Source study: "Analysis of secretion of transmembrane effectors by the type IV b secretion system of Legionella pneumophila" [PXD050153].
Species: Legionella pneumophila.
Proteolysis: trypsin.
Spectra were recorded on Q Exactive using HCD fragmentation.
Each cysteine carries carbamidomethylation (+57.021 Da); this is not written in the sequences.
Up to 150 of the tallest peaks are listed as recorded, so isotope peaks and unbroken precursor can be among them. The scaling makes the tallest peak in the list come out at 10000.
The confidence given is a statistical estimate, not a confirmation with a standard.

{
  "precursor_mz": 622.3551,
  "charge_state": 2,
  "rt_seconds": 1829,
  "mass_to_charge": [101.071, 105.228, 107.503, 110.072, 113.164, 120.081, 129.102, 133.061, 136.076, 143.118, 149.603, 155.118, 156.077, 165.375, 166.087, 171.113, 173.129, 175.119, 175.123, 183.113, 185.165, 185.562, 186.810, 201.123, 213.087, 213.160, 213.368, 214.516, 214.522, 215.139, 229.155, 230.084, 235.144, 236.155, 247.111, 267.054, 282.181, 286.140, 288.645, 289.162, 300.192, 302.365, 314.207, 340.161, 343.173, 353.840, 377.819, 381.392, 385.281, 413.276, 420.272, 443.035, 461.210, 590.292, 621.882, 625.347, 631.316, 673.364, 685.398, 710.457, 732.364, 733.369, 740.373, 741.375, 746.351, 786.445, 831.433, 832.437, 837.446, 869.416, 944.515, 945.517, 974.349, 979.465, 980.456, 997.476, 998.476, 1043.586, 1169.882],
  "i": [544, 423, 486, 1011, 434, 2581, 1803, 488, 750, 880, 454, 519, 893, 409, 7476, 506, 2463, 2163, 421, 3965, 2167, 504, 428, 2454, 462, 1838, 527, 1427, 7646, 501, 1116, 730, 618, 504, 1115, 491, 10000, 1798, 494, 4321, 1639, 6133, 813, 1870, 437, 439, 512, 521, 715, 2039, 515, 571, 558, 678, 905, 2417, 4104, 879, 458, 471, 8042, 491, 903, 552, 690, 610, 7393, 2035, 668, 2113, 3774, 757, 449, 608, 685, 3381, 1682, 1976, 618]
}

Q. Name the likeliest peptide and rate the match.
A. VTVIVTGLGDNR (99%)

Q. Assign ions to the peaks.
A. int(GL-CO) 143.12; int(GL) 171.11; a2 173.13; y1 175.12; b2-H2O 183.11; int(VI-CO) 185.17; b2 201.12; int(VI) 213.16; b3-H2O 282.18; int(LGD) 286.14; y2 289.16; b3 300.19; int(TVI) 314.21; a4 385.28; b4 413.28; y4 461.21; y6 631.32; y7 732.36; y7 M+1 733.37; y8 831.43; y8 M+1 832.44; y9 944.52; y9 M+1 945.52; y10 1043.59
Looks chimeric with: VM[Oxidation]QEDFGVFR/2 at m/z 622.29, with b2 247.11; y5 625.35; y6 740.37; y7 869.42; y8 997.48